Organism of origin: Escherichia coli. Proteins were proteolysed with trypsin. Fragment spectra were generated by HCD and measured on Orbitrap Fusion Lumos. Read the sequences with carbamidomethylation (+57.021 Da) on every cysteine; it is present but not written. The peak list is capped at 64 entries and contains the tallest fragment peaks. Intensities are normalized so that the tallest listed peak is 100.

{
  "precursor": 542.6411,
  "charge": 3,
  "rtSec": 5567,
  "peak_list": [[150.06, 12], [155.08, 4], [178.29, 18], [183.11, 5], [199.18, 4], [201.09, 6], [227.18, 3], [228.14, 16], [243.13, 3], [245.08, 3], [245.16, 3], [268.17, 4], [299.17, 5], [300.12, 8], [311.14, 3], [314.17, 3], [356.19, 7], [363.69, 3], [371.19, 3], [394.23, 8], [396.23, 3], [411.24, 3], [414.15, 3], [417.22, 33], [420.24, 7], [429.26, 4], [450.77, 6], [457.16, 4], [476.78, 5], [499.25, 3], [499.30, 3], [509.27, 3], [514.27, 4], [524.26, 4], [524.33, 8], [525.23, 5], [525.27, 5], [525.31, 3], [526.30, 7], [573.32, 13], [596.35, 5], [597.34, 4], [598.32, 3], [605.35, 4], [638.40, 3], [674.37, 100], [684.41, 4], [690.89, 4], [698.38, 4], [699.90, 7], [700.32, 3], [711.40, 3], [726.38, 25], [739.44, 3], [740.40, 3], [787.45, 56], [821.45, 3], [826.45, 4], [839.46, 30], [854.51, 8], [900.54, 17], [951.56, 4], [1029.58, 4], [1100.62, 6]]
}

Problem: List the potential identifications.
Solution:
- GAVQGIAELITRPGLM, 99%

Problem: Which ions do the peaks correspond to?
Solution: 150.06: y1; 155.08: int. PG; 199.18: int. LI-CO; 201.09: int. AE; 227.18: int. LI; 228.14: b3; 243.13: int. EL; 268.17: int. PGL; 299.17: int. AVQ; 314.17: int. IAE; 356.19: b4; 371.19: int. GIAE; 394.23: y7++; 417.22: y4; 450.77: y8++; 509.27: b6-NH3; 526.30: b6; 573.32: y5; 596.35: b12-H2O++; 597.34: b7; 605.35: b12++; 674.37: y6; 690.89: y13-H2O++; 698.38: a8; 699.90: y13++; 726.38: b8; 787.45: y7; 821.45: b9-H2O; 839.46: b9; 900.54: y8; 1029.58: y9; 1100.62: y10

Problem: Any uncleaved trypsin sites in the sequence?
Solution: Count: 0.